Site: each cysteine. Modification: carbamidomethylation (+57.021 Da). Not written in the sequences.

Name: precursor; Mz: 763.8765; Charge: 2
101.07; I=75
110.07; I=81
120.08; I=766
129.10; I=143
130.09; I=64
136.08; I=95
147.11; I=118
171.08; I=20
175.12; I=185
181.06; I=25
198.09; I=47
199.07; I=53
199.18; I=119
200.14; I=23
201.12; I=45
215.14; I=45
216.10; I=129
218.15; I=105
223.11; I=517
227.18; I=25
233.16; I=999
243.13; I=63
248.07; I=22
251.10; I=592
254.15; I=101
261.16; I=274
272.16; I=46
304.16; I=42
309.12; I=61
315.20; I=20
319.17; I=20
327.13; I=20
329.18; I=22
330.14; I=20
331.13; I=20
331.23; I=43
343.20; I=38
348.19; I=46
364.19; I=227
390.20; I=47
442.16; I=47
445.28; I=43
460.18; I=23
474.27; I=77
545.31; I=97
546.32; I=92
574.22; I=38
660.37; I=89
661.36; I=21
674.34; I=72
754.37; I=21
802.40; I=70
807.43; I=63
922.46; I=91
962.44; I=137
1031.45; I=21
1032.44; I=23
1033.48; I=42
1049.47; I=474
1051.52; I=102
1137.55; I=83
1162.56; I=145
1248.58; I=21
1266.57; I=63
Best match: FIESQDFNTNIAK, probability 0.99
Mods: none
Formula: C68H103N17O23
Calculated monoisotopic mass: 1525.7413 Da
Mass error: -1.8 ppm
Matched intensity: 49%
Bond coverage: 10 of 12
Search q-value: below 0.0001
Source protein: Serine/threonine-protein phosphatase 2A 56 kDa regulatory subunit (NCU03786, Q7S7P2)
Residues whose order the peaks leave open: F1-I2, S4-Q5
Marked peaks: {"immonium Q": 101.07, "immonium F": 120.08, "y(1)-H2O": 129.10, "y(1)-NH3": 130.09, "y(1)": 147.11, "internal SQ-H2O": 198.09, "y(2)-H2O": 200.14, "y(2)-NH3": 201.12, "internal IE-CO": 215.14, "internal SQ": 216.10, "y(2)": 218.15, "a(2)": 233.16, "internal IE": 243.13, "b(2)": 261.16, "internal TNI": 329.18, "internal NTN": 330.14, "y(3)": 331.23, "b(3)": 390.20, "y(4)": 445.28, "y(5)": 546.32, "y(6)": 660.37, "y(7)": 807.43, "y(8)": 922.46, "y(9)-NH3": 1033.48, "y(10)": 1137.55, "y(11)-H2O": 1248.58, "y(11)": 1266.57}

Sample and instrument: Organism: Neurospora crassa. Experimental condition: strain: FGSC 2489; genotype: wild type; medium: Vogel's salts, pre-grown on 2% sucrose; treatment: cellobiose; dose: 0.5%; time: 2 minute. The digesting enzyme was trypsin. Instrument | Q Exactive.